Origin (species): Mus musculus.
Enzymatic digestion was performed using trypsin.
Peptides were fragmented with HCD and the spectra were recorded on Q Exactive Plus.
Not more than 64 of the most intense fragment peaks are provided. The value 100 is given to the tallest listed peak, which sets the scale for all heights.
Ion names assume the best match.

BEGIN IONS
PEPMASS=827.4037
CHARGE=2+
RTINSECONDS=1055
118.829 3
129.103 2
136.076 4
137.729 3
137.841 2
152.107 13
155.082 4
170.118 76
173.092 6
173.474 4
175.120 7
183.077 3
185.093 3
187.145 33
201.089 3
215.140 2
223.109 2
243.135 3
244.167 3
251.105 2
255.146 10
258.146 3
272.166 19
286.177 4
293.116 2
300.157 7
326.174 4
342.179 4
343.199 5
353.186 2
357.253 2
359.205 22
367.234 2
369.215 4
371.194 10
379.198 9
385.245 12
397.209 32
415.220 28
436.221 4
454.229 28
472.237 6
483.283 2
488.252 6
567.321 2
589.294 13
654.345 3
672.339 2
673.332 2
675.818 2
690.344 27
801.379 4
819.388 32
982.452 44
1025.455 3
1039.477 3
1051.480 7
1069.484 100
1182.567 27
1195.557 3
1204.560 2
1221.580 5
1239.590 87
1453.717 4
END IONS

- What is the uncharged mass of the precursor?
  Neutral mass = 2 × (m/z − 1.00728) = 1652.793 Da.

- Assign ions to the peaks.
  175.120 [y1 +R], 359.205 [y3 +SP], 488.252 [y4 +E], 589.294 [y5 +T], 690.344 [y6 +T], 819.388 [y7 +E], 982.452 [y8 +Y], 1069.484 [y9 +S], 1182.567 [y10 +L], 1239.590 [y11 +G], 1453.717 [y12 +K[hydroxyisobutyryl]], 201.089 [b2 +EA], 415.220 [b3 +K[hydroxyisobutyryl]], 255.146 [y2-NH3], 342.179 [y3-NH3], 672.339 [y6-H2O], 801.379 [y7-H2O], 1051.480 [y9-H2O], 1221.580 [y11-H2O], 183.077 [b2-H2O], 397.209 [b3-H2O], 454.229 [b4-H2O], 567.321 [b5-H2O], 654.345 [b6-H2O], 173.092 [a2], 185.093 [internal SP], 223.109 [internal SY-CO], 251.105 [internal SY], 258.146 [internal GLS], 286.177 [internal AK[hydroxyisobutyryl]], 293.116 [internal YE], 343.199 [internal AK[hydroxyisobutyryl]G], 385.245 [internal K[hydroxyisobutyryl]GL], 136.076 [Y immonium]

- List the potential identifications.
  1. EAK[hydroxyisobutyryl]GLSYETTESPR - 90%

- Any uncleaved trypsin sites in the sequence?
  It has none.

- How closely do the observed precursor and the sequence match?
  That is an error of +2.1 ppm, since the calculated m/z is 827.4019.

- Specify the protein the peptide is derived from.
  Reticulon-1 (Rtn1, Q8K0T0), residues 362 to 375.

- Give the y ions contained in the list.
  y1, y3, y4, y5, y6, y7, y8, y9, y10, y11 and y12.